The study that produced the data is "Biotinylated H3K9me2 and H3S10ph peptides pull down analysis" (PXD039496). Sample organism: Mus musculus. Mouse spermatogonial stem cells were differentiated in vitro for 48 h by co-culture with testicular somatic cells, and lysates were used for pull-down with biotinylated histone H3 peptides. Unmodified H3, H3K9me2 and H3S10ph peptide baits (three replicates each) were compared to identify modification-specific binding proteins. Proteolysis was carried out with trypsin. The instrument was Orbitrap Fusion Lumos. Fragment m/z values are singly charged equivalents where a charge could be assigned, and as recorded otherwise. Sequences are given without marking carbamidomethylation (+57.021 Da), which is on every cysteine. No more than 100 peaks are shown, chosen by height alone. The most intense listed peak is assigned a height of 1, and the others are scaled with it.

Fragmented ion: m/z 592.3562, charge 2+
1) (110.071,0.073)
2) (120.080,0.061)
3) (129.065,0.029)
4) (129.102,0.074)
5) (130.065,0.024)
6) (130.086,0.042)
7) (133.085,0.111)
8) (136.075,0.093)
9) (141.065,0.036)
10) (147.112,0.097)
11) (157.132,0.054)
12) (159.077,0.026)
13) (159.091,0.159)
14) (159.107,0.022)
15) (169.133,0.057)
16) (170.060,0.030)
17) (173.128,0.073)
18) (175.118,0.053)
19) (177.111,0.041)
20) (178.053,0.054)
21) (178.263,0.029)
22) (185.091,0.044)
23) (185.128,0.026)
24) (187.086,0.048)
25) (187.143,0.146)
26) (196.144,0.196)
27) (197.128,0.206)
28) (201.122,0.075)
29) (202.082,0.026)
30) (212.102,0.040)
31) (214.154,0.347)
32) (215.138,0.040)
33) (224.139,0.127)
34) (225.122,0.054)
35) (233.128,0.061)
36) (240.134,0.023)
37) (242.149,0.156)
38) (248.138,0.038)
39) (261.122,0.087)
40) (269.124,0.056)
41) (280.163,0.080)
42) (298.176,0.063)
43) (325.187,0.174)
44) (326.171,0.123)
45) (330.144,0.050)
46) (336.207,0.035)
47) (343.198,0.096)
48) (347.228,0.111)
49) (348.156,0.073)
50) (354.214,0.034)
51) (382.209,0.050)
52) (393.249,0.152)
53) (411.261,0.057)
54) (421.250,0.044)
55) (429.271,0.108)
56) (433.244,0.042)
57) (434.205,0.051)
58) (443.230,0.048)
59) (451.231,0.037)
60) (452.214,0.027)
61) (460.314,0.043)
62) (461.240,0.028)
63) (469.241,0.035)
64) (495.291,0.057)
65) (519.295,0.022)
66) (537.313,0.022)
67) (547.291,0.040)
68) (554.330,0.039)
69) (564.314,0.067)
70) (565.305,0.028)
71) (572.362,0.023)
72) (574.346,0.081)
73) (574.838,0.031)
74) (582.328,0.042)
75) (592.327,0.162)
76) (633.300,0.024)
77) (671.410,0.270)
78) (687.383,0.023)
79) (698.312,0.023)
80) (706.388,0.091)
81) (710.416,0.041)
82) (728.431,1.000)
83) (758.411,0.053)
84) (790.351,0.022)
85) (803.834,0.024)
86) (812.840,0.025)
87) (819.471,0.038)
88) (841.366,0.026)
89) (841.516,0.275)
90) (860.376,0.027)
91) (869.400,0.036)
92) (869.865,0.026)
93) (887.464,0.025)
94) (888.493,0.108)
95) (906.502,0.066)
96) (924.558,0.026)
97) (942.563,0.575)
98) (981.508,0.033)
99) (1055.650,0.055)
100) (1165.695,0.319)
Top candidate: QLTIGPNLSIK (99%)
Calculated mass: 1182.6972 Da; Precursor mass error: +0.5 ppm; Backbone bonds with an ion: 8 of 10; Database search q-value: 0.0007; Peptide ends: one end was not made by the enzyme; Order not shown by the fragments: P6-N7, S9-I10
Interpreted peaks: y1-18 = 129.102, y1-17 = 130.086, y1 = 147.112, internal-LS-28 = 173.128, internal-LT-28 = 187.143, internal-LT-18 = 197.128, internal-LS = 201.122, internal-PN = 212.102, a2 = 214.154, internal-LT = 215.138, b2-18 = 224.139, b2-17 = 225.122, b2 = 242.149, internal-GPN = 269.124, b3-18 = 325.187, b3-17 = 326.171, y6(2+) = 336.207, b3 = 343.198, y3 = 347.228, internal-IGPN = 382.209, y4 = 460.314, b5-18 = 495.291, y6 = 671.410, b7-18 = 706.388, y7-18 = 710.416, y7 = 728.431, b8-18 = 819.471, y8 = 841.516, b9-18 = 906.502, y9-18 = 924.558, y9 = 942.563, y10 = 1055.650